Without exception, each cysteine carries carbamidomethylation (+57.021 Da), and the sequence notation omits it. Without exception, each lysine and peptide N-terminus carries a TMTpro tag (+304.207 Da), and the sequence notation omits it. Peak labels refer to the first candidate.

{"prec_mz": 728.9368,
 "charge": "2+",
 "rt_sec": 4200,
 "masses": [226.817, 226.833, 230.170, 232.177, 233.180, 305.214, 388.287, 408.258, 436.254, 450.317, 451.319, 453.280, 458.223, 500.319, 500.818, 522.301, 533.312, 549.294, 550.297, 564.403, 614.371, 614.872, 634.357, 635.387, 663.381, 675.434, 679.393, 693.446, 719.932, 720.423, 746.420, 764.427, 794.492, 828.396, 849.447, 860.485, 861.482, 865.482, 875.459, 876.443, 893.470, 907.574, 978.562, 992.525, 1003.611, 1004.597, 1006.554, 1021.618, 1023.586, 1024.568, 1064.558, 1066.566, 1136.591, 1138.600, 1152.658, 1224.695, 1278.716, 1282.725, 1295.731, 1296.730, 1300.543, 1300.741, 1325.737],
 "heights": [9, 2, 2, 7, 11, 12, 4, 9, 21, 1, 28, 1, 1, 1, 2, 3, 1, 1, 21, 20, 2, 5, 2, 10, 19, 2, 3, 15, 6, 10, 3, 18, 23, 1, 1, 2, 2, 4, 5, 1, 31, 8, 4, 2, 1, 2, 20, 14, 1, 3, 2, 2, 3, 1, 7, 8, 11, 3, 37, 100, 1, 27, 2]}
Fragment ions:
305.214  cleaved tag
408.258  a1
436.254  b1
451.319  y1
458.223  internal NLTE
522.301  a2
550.297  b2
564.403  y2
635.387  a3
663.381  b3
675.434  y3-H2O
693.446  y3
719.932  precursor-H2O^2
720.423  precursor-NH3^2
746.420  b4-H2O
764.427  b4
794.492  y4
875.459  b5-H2O
876.443  b5-NH3
893.470  b5
907.574  y5
978.562  a6
1003.611  y6-H2O
1004.597  y6-NH3
1006.554  b6
1021.618  y6
Ranking: {"MNLTELK": "98%"}
Mods: only the fixed ones; Molecular formula: C52[13C]14H115N11[15N]4O18S; Calculated monoisotopic mass: 1455.8616 Da; Mass error: -1.8 ppm; Residues whose order the peaks leave open: none

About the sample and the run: Enzyme: trypsin. Spectrometer: Orbitrap Fusion Lumos.